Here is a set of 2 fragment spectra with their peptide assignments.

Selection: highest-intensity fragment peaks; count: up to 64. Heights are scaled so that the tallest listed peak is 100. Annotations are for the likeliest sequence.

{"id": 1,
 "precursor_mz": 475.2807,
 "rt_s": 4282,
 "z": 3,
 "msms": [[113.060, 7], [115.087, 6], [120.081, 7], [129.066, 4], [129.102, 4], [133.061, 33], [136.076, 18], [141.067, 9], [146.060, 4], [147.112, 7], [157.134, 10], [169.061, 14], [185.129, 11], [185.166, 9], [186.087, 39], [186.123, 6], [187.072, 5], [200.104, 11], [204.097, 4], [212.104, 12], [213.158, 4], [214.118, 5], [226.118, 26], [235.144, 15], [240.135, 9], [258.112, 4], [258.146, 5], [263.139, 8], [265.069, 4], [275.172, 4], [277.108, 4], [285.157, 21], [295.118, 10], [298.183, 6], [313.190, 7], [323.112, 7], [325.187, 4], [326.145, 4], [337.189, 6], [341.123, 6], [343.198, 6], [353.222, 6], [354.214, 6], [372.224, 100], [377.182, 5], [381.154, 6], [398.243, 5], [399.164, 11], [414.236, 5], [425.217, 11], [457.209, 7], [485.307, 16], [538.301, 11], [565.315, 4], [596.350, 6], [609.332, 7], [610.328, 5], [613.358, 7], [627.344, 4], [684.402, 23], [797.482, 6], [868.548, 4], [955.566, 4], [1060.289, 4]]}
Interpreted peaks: 129.102 is y1-H2O; 147.112 is y1; 157.134 is int IA-CO; 169.061 is b2-NH3; 185.129 is int IA; 185.166 is int VI-CO; 186.087 is b2; 186.123 is int NV-CO; 200.104 is int AQ; 213.158 is int VI; 214.118 is int NV; 226.118 is int PQ; 258.146 is y2-NH3; 275.172 is y2; 285.157 is b3; 343.198 is int IASA; 354.214 is y3-H2O; 372.224 is y3; 398.243 is b4; 485.307 is y4; 538.301 is b6-H2O; 596.350 is y5-NH3; 609.332 is b7-H2O; 610.328 is b7-NH3; 613.358 is y5; 627.344 is b7; 684.402 is y6; 797.482 is y7; 955.566 is y9
Hits:
1. ANVIASALAQIPQK: 0.99

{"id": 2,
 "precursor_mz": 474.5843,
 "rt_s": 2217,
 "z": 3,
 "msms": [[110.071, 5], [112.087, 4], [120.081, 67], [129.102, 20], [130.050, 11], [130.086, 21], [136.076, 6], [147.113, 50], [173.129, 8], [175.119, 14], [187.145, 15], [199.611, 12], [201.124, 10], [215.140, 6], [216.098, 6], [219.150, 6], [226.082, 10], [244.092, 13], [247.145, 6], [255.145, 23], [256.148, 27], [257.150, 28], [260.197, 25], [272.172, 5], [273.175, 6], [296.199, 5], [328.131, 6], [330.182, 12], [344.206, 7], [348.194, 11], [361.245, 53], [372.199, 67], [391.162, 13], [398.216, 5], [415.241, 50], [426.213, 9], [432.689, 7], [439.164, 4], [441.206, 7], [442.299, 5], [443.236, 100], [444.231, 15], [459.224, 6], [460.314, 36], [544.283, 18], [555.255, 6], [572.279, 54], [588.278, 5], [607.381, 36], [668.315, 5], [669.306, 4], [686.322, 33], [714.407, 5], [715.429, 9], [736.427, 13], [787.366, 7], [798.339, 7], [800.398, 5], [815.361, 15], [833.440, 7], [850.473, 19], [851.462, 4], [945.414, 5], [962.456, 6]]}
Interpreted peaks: 112.087 is imm(R-NH3); 120.081 is imm(F); 129.102 is y1-H2O; 130.086 is y1-NH3; 147.113 is y1; 173.129 is int VT-CO; 187.145 is int TI-CO; 201.124 is int VT; 215.140 is int TI; 216.098 is int TN; 219.150 is int FV-CO; 226.082 is int EN-H2O; 244.092 is int EN; 247.145 is int FV; 260.197 is y2; 330.182 is int FVT-H2O; 344.206 is a3; 348.194 is int FVT; 361.245 is y3; 372.199 is b3; 391.162 is int NEF; 415.241 is a4; 426.213 is b4-NH3; 442.299 is y4-H2O; 443.236 is b4; 460.314 is y4; 544.283 is a5; 555.255 is b5-NH3; 572.279 is b5; 607.381 is y5; 668.315 is b6-H2O; 686.322 is b6; 736.427 is y6; 787.366 is a7; 798.339 is b7-NH3; 815.361 is b7; 833.440 is y7-NH3; 850.473 is y7; 945.414 is b8-NH3
Hits:
1. RTNAENEFVTIK: 0.99

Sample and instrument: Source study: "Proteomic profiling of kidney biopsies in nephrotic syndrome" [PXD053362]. Sample source (organism): Homo sapiens. Kidney biopsies from children and adults with idiopathic nephrotic syndrome, classified as minimal change disease or focal segmental glomerulosclerosis across three age groups, were laser-microdissected into glomeruli and tubulointerstitium and analysed by label-free proteomics. The aim was to find proteomic patterns related to histological pattern and age. The digestion used trypsin. Instrument: Orbitrap Exploris 480, HCD.